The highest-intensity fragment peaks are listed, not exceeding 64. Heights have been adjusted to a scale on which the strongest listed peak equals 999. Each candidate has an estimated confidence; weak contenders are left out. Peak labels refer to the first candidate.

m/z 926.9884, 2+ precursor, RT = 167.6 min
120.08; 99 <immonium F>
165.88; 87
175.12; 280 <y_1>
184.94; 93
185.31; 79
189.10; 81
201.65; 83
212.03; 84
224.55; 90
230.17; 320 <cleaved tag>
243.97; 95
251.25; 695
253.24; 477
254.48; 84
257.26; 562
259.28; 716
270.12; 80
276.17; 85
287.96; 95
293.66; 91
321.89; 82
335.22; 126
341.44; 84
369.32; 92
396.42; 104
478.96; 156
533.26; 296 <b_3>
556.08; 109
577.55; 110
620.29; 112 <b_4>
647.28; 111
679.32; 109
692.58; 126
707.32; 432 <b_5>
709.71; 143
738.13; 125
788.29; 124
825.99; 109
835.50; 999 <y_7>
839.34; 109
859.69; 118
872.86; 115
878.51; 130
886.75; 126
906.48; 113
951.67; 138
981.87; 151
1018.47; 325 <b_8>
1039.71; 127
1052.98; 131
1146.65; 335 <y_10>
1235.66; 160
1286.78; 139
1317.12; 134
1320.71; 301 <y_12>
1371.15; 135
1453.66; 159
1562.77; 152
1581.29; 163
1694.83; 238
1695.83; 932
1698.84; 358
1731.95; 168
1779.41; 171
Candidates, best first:
#1 (+229.16)-GMDSSPVDTSVFILR, highly likely
PTMs: a TMT 6/10/11-plex tag on the N-terminus
Molecular formula: C78[13C]4H134N19[15N]O26S
Mass error: +1.0 ppm
Bonds covered: 5 of 14
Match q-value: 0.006
Protein: Sulfhydryl light chain (MGAL_10B030682, A0A8B6HRK0)
Residues: 480-494
Neutral mass: 1851.962 Da
Residues the ladder does not order: G1-D3, P6-D8, T9-L14

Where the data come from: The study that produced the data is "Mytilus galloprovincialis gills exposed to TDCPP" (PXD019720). The sample was obtained from Mytilus galloprovincialis. Sample details: run type: fraction series; material: gills; mixed conditions: control, solvent control (acetone) and TDCPP 10 µg/L at 7 and 28 days; extract: high pH reversed-phase peptide fraction; fraction: fraction 5. Proteins were proteolysed with trypsin. The instrument used was LTQ Orbitrap Elite.